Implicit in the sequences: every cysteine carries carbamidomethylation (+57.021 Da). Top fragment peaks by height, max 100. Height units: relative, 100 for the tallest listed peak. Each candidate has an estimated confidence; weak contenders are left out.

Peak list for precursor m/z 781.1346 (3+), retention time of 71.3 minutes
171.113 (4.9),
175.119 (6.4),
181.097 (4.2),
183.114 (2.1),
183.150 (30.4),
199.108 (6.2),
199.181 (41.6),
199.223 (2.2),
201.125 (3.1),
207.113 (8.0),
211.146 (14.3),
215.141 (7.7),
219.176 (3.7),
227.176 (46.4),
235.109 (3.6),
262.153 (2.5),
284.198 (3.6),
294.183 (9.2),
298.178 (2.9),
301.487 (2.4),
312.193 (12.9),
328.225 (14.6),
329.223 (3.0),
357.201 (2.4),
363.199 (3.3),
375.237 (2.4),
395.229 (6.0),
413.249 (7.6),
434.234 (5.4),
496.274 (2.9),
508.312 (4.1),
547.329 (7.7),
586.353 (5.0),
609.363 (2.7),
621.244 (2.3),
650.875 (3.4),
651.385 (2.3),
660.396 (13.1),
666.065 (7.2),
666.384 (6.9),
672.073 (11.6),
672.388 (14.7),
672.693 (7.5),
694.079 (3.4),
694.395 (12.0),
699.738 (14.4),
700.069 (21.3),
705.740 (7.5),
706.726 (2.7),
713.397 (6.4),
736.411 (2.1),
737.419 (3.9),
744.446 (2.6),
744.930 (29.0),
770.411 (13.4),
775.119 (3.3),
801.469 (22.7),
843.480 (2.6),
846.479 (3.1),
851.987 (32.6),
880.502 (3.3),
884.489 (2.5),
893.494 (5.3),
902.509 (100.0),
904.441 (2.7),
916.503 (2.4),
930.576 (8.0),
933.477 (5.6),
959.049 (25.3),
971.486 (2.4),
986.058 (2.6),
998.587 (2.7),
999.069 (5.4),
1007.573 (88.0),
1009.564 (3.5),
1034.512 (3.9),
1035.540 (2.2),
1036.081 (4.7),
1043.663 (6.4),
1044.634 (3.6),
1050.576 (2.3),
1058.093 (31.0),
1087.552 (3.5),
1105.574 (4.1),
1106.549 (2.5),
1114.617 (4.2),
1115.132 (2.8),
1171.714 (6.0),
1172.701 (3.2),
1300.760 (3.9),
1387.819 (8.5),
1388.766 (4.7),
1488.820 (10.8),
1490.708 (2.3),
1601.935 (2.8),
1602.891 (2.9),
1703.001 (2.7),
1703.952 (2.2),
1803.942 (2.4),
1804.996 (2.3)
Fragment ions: 175.119: y(1)+; 363.199: y(3)+; 434.234: y(4)+; 547.329: y(5)+; 660.396: y(6)+; 930.576: y(8)+; 1043.663: y(9)+; 1171.714: y(10)+; 586.353: y(10)++; 1300.760: y(11)+; 650.875: y(11)++; 694.395: y(12)++; 1488.820: y(13)+; 744.930: y(13)++; 1601.935: y(14)+; 801.469: y(14)++; 1703.001: y(15)+; 851.987: y(15)++; 902.509: y(16)++; 959.049: y(17)++; 1007.573: y(18)++; 1058.093: y(19)++; 705.740: y(19)+++; 227.176: b(2)+; 328.225: b(3)+; 736.411: y(13)-NH3++; 843.480: y(15)-NH3++; 893.494: y(16)-H2O++; 998.587: y(18)-H2O++; 999.069: y(18)-NH3++; 199.181: a(2)+; 775.119: prec-H2O+++; 171.113: int(TP-CO); 181.097: int(TP-H2O); 183.150: int(PI-CO); 199.108: int(TP); 211.146: int(PI); 294.183: int(LTP-H2O); 312.193: int(LTP)
Sequence: LLTPITTLTSEQIQK(me)LLASTR
How sure: 0.90
PTMs: methylation on K15
Formula: C104H185N27O33
Theoretical neutral mass: 2340.3628 Da
Precursor mass error: +8.2 ppm
Share of listed intensity explained: 69%
Backbone bonds with an ion: 17 of 20
Source protein: Collagen alpha-3(VI) chain (COL6A3, P12111)
Residues: 1404-1424
Protein's organism: Homo sapiens
Observed mass: 2340.382 Da
Order not fixed by the main ion series: Q14-K15, S19-T20

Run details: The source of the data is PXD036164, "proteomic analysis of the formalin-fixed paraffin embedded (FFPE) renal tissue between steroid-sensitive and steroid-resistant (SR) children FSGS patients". The sample material stems from Homo sapiens. Experimental condition: material: kidney biopsy, formalin-fixed paraffin-embedded; clinical group: focal segmental glomerulosclerosis (children). Digested with trypsin. Precursors were fragmented using HCD; instrument: Q Exactive HF.